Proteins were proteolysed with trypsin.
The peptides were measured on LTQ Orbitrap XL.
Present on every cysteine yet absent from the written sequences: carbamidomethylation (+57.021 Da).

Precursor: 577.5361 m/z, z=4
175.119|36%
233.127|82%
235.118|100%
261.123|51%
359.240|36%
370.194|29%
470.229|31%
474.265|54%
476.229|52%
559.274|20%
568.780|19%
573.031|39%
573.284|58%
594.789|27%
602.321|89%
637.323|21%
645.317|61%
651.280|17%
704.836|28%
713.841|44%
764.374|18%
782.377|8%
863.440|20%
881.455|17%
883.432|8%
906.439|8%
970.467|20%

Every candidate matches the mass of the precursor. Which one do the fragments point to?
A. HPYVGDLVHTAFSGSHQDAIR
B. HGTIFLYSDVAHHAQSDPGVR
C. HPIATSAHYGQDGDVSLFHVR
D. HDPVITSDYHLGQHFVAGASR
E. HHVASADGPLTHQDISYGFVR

A
How many b and y ions match? 16 for A, 2 for B, 2 for C, 1 for D and 2 for E.

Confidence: 99%
Annotated peaks:
175.119 → y1
359.240 → y3
474.265 → y4
602.321 → y5
370.194 → y6^2
883.432 → y8
970.467 → y9
559.274 → y10^2
594.789 → y11^2
645.317 → y12^2
713.841 → y13^2
476.229 → y13^3
637.323 → y18^3
235.118 → b2
782.377 → b7
881.455 → b8
704.836 → y13-H2O^2
651.280 → b6-H2O
764.374 → b7-H2O
863.440 → b8-H2O
573.031 → p-H2O^4
573.284 → p-NH3^4
233.127 → PY-CO internal
261.123 → PY internal